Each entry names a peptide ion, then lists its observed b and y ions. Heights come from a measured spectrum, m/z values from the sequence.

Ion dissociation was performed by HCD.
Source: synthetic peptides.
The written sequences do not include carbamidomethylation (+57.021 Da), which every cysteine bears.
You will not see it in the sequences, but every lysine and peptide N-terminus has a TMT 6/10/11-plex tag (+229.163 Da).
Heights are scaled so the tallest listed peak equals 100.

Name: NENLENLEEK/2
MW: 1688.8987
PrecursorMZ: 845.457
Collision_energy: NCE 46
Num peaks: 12
344.213 79 b1
376.276 50 y1
473.256 68 b2
505.318 28 y2
587.299 100 b3
634.361 14 y3
700.383 25 b4
747.445 4 y4
829.425 32 b5
861.488 8 y5
943.468 26 b6
1185.595 4 b8

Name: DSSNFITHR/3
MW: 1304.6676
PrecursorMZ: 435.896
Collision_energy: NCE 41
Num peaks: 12
156.593 5 y2²⁺
175.119 100 y1
207.116 5 y3²⁺
312.178 19 y2
345.197 39 b1
413.226 85 y3
432.229 48 b2
519.261 50 b3
526.310 29 y4
633.304 86 b4
673.378 5 y5
780.373 8 b5

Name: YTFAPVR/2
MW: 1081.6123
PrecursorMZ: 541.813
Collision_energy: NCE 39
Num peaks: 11
175.119 88 y1
371.240 13 y3
393.234 20 b1
442.277 8 y4
494.281 29 b2
589.346 11 y5
641.350 54 b3
690.393 27 y6
712.387 100 b4
809.440 9 b5
908.508 13 b6

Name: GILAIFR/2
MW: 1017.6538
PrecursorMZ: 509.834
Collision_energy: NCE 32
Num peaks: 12
175.119 81 y1
287.192 10 b1
322.187 7 y2
400.276 16 b2
435.271 3 y3
506.309 8 y4
513.360 25 b3
584.397 100 b4
619.393 16 y5
697.481 100 b5
732.477 8 y6
844.549 36 b6

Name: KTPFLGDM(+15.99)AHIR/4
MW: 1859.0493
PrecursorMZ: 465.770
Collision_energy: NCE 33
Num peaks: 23
175.119 23 y1
213.135 17 y3²⁺
248.653 7 y4²⁺
288.203 25 y2
294.218 5 b1²⁺
322.171 8 y5²⁺
344.742 41 b2²⁺
379.684 2 y6²⁺
393.268 1 b3²⁺
408.195 2 y7²⁺
425.262 34 y3
464.737 1 y8²⁺
466.802 100 b4²⁺
496.299 26 y4
523.344 19 b5²⁺
551.855 19 b6²⁺
609.368 82 b7²⁺
643.334 2 y5
682.886 5 b8²⁺
718.405 2 b9²⁺
758.361 1 y6
815.383 5 y7
928.467 2 y8

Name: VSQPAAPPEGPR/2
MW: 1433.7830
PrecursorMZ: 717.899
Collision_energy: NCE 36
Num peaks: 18
175.119 13 y1
272.172 3 y2
329.193 67 y3
329.239 46 b1
416.271 33 b2
544.329 62 b3
555.289 4 y5
641.382 3 b4
652.341 40 y6
712.419 30 b5
723.378 9 y7
783.456 62 b6
794.416 7 y8
880.509 3 b7
891.468 100 y9
1019.527 14 y10
1106.559 76 y11
1163.626 4 b10

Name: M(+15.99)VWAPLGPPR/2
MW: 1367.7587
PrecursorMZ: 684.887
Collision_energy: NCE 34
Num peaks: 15
175.119 27 y1
272.172 8 y2
369.224 24 y3
377.206 64 b1
426.246 29 y4
476.274 31 b2
539.330 8 y5
636.383 95 y6
662.353 27 b3
707.420 65 y7
733.390 63 b4
893.499 100 y8
943.527 13 b6
992.568 75 y9
1000.549 27 b7

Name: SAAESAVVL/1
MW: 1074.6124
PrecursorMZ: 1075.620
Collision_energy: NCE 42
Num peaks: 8
317.202 69 b1
388.239 84 b2
459.276 68 b3
588.319 100 b4
675.351 100 b5
688.388 2 y7
746.388 38 b6
845.457 7 b7

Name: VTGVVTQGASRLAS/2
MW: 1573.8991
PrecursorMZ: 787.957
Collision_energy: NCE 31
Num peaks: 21
329.239 88 b1
430.286 30 b2
446.272 3 y4
487.308 13 b3
533.304 4 y5
586.376 40 b4
604.341 4 y6
643.375 58 b11²⁺
661.363 15 y7
685.445 38 b5
699.917 38 b12²⁺
735.435 100 b13²⁺
786.492 14 b6
890.469 22 y9
914.551 9 b7
971.572 5 b8
989.537 22 y10
1042.609 8 b9
1088.606 5 y11
1145.627 19 y12
1246.675 49 y13